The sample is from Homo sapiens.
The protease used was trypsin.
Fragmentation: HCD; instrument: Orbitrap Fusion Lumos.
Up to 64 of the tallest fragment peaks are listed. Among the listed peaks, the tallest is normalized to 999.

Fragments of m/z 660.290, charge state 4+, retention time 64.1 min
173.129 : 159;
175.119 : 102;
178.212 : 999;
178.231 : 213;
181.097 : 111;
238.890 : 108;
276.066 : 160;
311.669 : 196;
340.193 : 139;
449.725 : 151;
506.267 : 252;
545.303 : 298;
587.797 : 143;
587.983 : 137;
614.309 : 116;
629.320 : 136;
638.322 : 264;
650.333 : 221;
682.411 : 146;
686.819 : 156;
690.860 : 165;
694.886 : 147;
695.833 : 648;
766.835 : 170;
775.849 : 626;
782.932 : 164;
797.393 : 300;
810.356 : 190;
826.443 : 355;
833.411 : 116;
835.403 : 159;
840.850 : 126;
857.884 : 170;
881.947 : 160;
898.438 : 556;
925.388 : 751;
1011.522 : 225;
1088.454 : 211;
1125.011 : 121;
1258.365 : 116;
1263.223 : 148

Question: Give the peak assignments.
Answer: 175.119 [y1]; 276.066 [int C(+57.02)D]; 340.193 [b2]; 449.725 [y8^2+]; 506.267 [y9^2+]; 545.303 [y5]; 587.797 [y10^2+]; 629.320 [y11-H2O^2+]; 638.322 [y11^2+]; 650.333 [b4]; 686.819 [y12-H2O^2+]; 695.833 [y12^2+]; 766.835 [y13-H2O^2+]; 775.849 [y13^2+]; 797.393 [y7]; 810.356 [b5]; 898.438 [y8]; 925.388 [b6]; 1011.522 [y9]; 1088.454 [b7]

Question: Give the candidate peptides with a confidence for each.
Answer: PK(+114.04)FYC(+57.02)DYC(+57.02)DTYLTHDSPSVR
Assignment confidence: very strong, 99%